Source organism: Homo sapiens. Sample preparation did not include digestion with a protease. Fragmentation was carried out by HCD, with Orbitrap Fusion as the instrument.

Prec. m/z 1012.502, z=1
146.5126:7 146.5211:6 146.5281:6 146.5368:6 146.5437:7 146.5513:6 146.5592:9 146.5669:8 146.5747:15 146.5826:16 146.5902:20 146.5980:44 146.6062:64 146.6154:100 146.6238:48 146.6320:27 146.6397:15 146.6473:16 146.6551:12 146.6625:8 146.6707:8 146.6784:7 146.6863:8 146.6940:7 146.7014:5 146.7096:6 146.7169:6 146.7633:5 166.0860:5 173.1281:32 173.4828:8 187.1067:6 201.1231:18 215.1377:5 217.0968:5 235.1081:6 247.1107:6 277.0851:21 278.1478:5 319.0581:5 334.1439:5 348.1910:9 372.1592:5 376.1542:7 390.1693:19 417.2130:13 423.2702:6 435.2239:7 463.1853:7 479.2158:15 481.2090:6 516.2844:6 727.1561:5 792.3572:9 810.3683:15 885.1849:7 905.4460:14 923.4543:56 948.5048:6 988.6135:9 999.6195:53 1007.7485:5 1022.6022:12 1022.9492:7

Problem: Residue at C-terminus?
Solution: A, that is, alanine.

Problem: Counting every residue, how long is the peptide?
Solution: Number of residues: 9.

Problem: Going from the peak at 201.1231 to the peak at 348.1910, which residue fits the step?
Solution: A difference of 147.0679 is observed; it matches phenylalanine (F), residue mass 147.0684.

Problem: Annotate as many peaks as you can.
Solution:
923.4543  b8+
173.1281  a2+
390.1693  internal M[Oxidation]EL
201.1231  b2+
479.2158  y4+
810.3683  b7+
905.4460  b8-H2O+
417.2130  b4-H2O+
348.1910  b3+
792.3572  b7-H2O+
463.1853  internal SVM[Oxidation]E
376.1542  internal VM[Oxidation]E
435.2239  b4+
948.5048  prec-CH4SO+
481.2090  internal FSVM[Oxidation]
516.2844  b5-H2O+
334.1439  internal SVM[Oxidation]
372.1592  internal M[Oxidation]EL-H2O

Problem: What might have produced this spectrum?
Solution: SLFSVM[Oxidation]ELA, probability 0.99

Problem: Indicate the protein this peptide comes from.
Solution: Protein CNPPD1 (CNPPD1, Q9BV87), residues 393 to 401.

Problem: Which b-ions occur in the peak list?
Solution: b2, b3, b4, b7 and b8.